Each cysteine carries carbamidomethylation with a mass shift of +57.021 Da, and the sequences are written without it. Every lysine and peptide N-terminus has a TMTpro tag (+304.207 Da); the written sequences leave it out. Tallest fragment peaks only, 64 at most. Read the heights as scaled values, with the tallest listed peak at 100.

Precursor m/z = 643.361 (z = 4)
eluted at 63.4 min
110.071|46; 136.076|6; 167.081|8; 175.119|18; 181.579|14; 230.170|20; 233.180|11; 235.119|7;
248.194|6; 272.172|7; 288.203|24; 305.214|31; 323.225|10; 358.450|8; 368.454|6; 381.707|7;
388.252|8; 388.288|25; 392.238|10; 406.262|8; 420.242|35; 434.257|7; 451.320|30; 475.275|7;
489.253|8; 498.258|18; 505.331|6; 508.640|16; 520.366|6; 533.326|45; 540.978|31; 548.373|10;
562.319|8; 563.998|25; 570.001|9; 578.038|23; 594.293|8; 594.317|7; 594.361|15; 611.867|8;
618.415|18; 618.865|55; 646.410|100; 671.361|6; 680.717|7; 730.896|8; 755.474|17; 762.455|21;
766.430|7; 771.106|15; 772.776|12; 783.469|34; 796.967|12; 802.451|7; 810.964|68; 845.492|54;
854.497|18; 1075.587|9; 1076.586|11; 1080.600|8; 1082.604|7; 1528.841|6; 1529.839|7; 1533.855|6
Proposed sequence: DLLHPS[Phospho]PEEEKRK - confident, 99%
Elemental formula: C92[13C]21H188N23[15N]6O35P; Calculated mass: 2569.4087 Da; Matched intensity: 49%; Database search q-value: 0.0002; Species: Homo sapiens; Order taken from the database: P5-S6, P7-E10, K11-R12
Fragment matches: 451.320: y1, 520.366: y3++, 762.455: y7++, 508.640: y7+++, 420.242: b1, 533.326: b2, 646.410: b3, 783.469: b4, 392.238: b4++, 796.967: y8-H3PO4++, 845.492: y9-H3PO4++, 475.275: b6-H3PO4++, 505.331: a2, 618.415: a3, 755.474: a4, 618.865: prec-H3PO4++++, 235.119: internal HP, 110.071: immonium H, 305.214: cleaved tag

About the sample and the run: Biological source: Homo sapiens. Experimental condition: material: cortical organoids. Digestion enzyme: trypsin. For these measurements the instrument was Orbitrap Fusion Lumos and fragmentation was done by HCD.